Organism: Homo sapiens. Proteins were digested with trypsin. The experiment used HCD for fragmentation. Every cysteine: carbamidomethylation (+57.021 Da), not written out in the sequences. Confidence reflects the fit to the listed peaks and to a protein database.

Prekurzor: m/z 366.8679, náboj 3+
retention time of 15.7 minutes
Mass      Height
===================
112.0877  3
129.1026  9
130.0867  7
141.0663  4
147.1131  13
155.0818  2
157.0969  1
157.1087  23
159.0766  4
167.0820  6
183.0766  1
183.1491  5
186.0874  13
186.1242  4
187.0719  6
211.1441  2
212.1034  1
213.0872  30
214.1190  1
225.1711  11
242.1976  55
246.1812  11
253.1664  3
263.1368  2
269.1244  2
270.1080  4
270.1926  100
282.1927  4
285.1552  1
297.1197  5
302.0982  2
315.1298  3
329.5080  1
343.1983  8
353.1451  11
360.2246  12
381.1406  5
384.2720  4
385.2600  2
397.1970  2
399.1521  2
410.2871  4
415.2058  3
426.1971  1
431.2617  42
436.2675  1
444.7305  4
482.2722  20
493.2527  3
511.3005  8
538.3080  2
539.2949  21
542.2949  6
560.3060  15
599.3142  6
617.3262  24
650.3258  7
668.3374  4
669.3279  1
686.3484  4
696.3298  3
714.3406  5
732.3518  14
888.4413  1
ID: RIPN[Deamidated]GEANVK
Assignment confidence: secure, 99%
Modifications: deamidation on N4
Elemental formula: C46H79N15O16
Protein match: Serine/threonine-protein kinase STK11 (STK11, Q15831)
Location: 87-96
Observed mass: 1097.582 Da
Assigned peaks:
* 270.1926 = b2+
* 242.1976 = a2+
* 431.2617 = y4+
* 213.0872 = internal-PN[Deamidated]
* 617.3262 = y6+
* 539.2949 = b5+
* 482.2722 = b4+
* 560.3060 = y5+
* 732.3518 = y7+
* 147.1131 = y1+
* 186.0874 = internal-AN
* 360.2246 = y3+
* 246.1812 = y2+
* 129.1026 = y1-H2O+
* 343.1983 = y3-NH3+
* 511.3005 = a5+
* 650.3258 = b6-H2O+
* 130.0867 = y1-NH3+
* 542.2949 = y5-H2O+
* 599.3142 = y6-H2O+
* 187.0719 = internal-GE
* 297.1197 = internal-EAN-H2O
* 183.1491 = internal-IP-CO
* 714.3406 = y7-H2O+
* 186.1242 = internal-NV-CO
* 270.1080 = internal-PN[Deamidated]G
* 159.0766 = internal-GE-CO
* 668.3374 = b6+
* 112.0877 = imm R-NH3
* 415.2058 = y8++
* 315.1298 = internal-EAN
* 253.1664 = b2-NH3+
* 302.0982 = internal-N[Deamidated]GE
* 399.1521 = internal-PN[Deamidated]GE
* 211.1441 = internal-IP
* 214.1190 = internal-NV
* 285.1552 = internal-ANV